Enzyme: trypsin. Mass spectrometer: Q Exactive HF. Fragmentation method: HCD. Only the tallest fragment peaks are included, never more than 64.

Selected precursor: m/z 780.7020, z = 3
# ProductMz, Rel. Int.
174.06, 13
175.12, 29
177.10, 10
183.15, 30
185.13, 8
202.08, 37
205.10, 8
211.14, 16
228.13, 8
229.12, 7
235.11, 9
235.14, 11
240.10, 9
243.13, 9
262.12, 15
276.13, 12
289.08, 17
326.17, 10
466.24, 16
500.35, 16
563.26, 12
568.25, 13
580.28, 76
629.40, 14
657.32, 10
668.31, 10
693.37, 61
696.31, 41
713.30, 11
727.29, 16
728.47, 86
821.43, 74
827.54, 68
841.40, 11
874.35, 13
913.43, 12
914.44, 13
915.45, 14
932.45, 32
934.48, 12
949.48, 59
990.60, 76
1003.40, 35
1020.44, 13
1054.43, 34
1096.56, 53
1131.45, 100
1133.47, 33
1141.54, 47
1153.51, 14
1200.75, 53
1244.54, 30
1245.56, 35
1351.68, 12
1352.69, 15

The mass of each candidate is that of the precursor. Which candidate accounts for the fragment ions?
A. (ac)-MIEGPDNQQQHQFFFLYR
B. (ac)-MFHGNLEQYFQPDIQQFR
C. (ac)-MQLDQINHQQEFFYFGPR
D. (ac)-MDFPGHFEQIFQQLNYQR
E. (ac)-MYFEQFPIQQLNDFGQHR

Select D ((ac)-MDFPGHFEQIFQQLNYQR). Tally of matched b and y ions: 2 for A, 2 for B, 2 for C, 15 for D and 2 for E.

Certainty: 0.99
Identified fragments: {"b1": 174.06, "y1": 175.12, "int(LN)": 228.13, "int(FQ)": 276.13, "b2": 289.08, "y3": 466.24, "y4-NH3": 563.26, "int(PGHFE)": 568.25, "y4": 580.28, "y5": 693.37, "b11²⁺": 696.31, "b6": 727.29, "y6": 821.43, "b7": 874.35, "y7-NH3": 932.45, "y7": 949.48, "b8": 1003.40, "y8": 1096.56, "b9": 1131.45, "b10": 1244.54}